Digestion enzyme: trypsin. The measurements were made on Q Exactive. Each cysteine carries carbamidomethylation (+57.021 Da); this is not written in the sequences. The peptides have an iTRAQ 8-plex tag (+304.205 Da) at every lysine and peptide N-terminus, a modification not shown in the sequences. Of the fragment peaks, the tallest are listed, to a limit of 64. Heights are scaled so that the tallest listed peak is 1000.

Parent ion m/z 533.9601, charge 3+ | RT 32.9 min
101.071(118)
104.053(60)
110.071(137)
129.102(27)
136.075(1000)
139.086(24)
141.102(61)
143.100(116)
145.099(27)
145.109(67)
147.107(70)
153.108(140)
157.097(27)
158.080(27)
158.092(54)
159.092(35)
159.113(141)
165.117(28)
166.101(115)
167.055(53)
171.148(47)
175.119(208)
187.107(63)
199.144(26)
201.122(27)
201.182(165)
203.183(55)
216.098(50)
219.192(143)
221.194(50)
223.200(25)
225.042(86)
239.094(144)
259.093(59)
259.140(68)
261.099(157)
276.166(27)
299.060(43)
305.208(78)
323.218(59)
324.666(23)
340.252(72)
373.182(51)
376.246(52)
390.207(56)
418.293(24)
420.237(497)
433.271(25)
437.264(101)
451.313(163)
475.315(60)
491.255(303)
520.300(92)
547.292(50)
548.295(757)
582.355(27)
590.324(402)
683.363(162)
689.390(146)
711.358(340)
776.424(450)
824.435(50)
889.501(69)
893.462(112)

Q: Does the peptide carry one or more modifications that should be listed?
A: None to report.

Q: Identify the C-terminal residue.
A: Arginine, symbol R.

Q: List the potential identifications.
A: DQYLSVVTNTR
Match probability: 99%

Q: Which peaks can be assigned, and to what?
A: 175.119 (y1); 276.166 (y2); 390.207 (y3); 491.255 (y4); 590.324 (y5); 689.390 (y6); 776.424 (y7); 889.501 (y8); 420.237 (b1); 548.295 (b2); 711.358 (b3); 824.435 (b4); 158.092 (y1-17); 259.140 (y2-17); 373.182 (y3-17); 893.462 (b5-18); 520.300 (a2); 683.363 (a3); 159.113 (int SV-28); 171.148 (int VV-28); 187.107 (int SV); 199.144 (int VV); 201.122 (int LS); 216.098 (int TN); 101.071 (Imm-Q); 136.075 (Imm-Y); 305.208 (intact tag)

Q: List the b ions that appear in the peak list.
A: b1, b2, b3 and b4.